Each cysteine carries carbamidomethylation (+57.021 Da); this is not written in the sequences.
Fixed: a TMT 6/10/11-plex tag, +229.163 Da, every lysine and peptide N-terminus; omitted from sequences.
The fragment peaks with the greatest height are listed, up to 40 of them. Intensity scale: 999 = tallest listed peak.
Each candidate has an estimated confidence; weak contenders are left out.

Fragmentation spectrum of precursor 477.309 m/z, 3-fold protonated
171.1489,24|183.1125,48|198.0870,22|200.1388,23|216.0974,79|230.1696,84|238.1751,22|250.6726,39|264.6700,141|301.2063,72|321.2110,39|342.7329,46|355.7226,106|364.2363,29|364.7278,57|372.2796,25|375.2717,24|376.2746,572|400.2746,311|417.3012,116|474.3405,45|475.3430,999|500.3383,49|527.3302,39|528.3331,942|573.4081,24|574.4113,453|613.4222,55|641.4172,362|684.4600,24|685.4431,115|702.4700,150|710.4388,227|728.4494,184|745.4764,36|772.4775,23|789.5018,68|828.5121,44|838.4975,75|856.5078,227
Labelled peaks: 376.27: y1 | 475.34: y2 | 238.18: y2^2 | 574.41: y3 | 702.47: y4 | 789.50: y5 | 301.21: b1 | 400.27: b2 | 528.33: b3 | 641.42: b4 | 728.45: b5 | 856.51: b6 | 684.46: y4-18 | 685.44: y4-17 | 772.48: y5-17 | 710.44: b5-18 | 838.50: b6-18 | 372.28: a2 | 500.34: a3 | 613.42: a4 | 828.51: a6 | 198.09: internal SQ-18 | 216.10: internal SQ | 230.17: whole tag
Possible peptides:
1. AVQLSQVVK (confidence 0.99)
Mods: only the fixed ones
Chemical formula: C59[13C]8H118N14[15N]2O17
Monoisotopic mass: 1428.9070 Da
Intensity explained: 86%
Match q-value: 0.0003
Source protein: Succinate--CoA ligase [ADP-forming] subunit beta, mitochondrial (CTHT_0005390, G0RY46)
Protein positions: 867-875
Observed mass: 1428.905 Da
Residues whose order the peaks leave open: none

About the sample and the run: Sampled organism(s): Thermochaetoides thermophila. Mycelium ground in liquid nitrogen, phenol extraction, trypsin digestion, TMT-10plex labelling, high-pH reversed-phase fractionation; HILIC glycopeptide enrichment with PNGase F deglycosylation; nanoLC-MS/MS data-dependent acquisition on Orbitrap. The sample: strain: CGMCC 3.17990; material: mycelium; medium: CCM medium; time: 3 days growth; temperature: 30, 50 and 55 °C mixed in one TMT set; fraction: 4. For digestion, trypsin was used. Run on Q Exactive Plus, fragmented with HCD.